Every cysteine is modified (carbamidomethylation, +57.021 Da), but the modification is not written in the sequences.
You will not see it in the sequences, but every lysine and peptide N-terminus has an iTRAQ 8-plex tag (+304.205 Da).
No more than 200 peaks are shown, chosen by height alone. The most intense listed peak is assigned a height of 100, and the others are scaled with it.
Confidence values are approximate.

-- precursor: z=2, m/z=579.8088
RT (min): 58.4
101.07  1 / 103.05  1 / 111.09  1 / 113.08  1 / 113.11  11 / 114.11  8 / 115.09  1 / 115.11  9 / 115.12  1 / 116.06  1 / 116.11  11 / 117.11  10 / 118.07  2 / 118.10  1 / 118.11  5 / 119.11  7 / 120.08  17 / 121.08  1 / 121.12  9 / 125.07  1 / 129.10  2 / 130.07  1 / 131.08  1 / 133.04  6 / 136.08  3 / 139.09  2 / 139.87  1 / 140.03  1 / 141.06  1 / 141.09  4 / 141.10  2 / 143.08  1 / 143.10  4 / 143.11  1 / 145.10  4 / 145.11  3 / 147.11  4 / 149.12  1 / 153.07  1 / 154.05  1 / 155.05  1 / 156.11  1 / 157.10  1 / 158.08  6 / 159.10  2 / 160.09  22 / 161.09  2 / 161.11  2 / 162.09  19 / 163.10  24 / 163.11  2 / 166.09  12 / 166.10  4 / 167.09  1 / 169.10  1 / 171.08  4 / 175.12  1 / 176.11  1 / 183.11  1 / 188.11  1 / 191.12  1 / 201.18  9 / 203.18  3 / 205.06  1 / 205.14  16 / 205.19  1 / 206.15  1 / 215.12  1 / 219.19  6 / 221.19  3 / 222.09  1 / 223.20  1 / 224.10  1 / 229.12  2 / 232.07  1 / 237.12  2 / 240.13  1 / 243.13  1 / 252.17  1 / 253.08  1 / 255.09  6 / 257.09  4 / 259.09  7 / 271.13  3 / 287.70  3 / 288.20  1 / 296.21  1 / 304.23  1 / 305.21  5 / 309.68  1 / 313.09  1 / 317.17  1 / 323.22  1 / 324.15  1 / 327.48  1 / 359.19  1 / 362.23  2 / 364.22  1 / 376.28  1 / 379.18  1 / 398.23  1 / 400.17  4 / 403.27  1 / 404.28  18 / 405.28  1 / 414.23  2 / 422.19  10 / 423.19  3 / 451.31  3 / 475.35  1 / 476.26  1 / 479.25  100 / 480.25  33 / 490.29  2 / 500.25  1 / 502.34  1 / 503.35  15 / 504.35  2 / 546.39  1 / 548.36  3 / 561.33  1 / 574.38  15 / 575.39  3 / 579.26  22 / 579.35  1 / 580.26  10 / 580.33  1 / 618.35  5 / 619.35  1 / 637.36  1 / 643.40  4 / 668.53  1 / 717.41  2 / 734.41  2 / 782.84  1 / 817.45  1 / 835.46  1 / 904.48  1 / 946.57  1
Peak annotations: reporter ion at 113.11, reporter ion at 114.11, reporter ion at 115.11, reporter ion at 115.12, reporter ion at 116.11, reporter ion at 117.11, reporter ion at 118.10, reporter ion at 118.11, reporter ion at 119.11, reporter ion at 121.12, C(cam) immonium at 133.04, y1 at 166.09, y1 13C at 167.09, y2 at 237.12, tag ion at 305.21, y3 at 324.15, a1 at 376.28, b1 at 404.28, a2 at 475.35, b2 at 503.35, b2 13C at 504.35, a3 at 546.39, b3 at 574.38, b3 13C at 575.39, b4 at 734.41, b5-H2O at 817.45, b5 at 835.46, b6-H2O at 904.48
Assignment: VVACTSAF
P(correct): 99%
Other candidates: none
Modifications: only the fixed ones
Elemental formula: C44[13C]7H83N12[15N]O15S
Calculated mass: 1157.6057 Da
Matched intensity: 26%
Bonds covered: 7 of 7
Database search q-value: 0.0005
Protein: Flavin reductase (NADPH) (BLVRB, P30043)
Position in protein: 106-113
Protein's organism: Homo sapiens
Termini: one end was not made by the enzyme
Stretches of unproven order: none

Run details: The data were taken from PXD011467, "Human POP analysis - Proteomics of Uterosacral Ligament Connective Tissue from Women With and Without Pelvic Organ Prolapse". The material is from Homo sapiens. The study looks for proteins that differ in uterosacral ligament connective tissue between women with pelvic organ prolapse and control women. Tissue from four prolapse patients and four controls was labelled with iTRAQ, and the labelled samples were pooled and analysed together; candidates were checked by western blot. The sample: material: uterosacral ligament connective tissue. The peptides result from digestion with trypsin. The instrument used was Q Exactive.